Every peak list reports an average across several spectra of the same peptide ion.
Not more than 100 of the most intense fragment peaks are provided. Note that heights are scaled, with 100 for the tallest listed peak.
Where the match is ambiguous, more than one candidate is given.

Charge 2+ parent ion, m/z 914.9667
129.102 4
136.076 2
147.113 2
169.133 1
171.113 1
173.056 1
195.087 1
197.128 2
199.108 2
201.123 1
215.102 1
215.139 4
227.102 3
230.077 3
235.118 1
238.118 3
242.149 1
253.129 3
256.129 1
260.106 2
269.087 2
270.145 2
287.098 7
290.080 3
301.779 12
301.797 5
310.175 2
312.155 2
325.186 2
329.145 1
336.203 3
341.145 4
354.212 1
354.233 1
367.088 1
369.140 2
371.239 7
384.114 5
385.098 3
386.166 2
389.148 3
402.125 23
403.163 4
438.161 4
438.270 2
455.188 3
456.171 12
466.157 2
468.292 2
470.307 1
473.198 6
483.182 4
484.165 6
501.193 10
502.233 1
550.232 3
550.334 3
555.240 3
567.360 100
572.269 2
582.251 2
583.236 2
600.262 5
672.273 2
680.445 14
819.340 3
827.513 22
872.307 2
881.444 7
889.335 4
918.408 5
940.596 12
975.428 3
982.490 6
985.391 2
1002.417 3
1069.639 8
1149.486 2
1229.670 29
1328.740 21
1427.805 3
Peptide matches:
  DGNDVVC(cam)EIFIPVRPV | secure
PTMs: carbamidomethylation on C7; Formula: C81H129N21O25S; Monoisotopic mass: 1827.9189 Da; Intensity explained: 74%; Cleavages seen: 13 of 15; Residues the ladder does not order: D1-G2, P15-V16
Matched peaks: 215.139 y2, 371.239 y3, 470.307 y4, 567.360 y5, 680.445 y6, 827.513 y7, 940.596 y8, 1069.639 y9, 1229.670 y10, 1328.740 y11, 1427.805 y12, 173.056 b2, 287.098 b3, 402.125 b4, 501.193 b5, 600.262 b6, 889.335 b8, 1002.417 b9, 1149.486 b10, 197.128 y2-H2O, 354.212 y3-NH3, 550.334 y5-NH3, 269.087 b3-H2O, 384.114 b4-H2O, 385.098 b4-NH3, 483.182 b5-H2O, 484.165 b5-NH3, 582.251 b6-H2O, 583.236 b6-NH3, 872.307 b8-NH3, 985.391 b9-NH3, 473.198 a5, 572.269 a6, 215.102 internal-DV, 230.077 internal-ND, 260.106 internal-VC(cam), 290.080 internal-C(cam)E, 329.145 internal-NDV, 386.166 internal-GNDV, 389.148 internal-VC(cam)E, 403.163 internal-C(cam)EI, 502.233 internal-VC(cam)EI, 550.232 internal-C(cam)EIF

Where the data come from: The sample comes from Escherichia coli. Precursor fragmentation: HCD.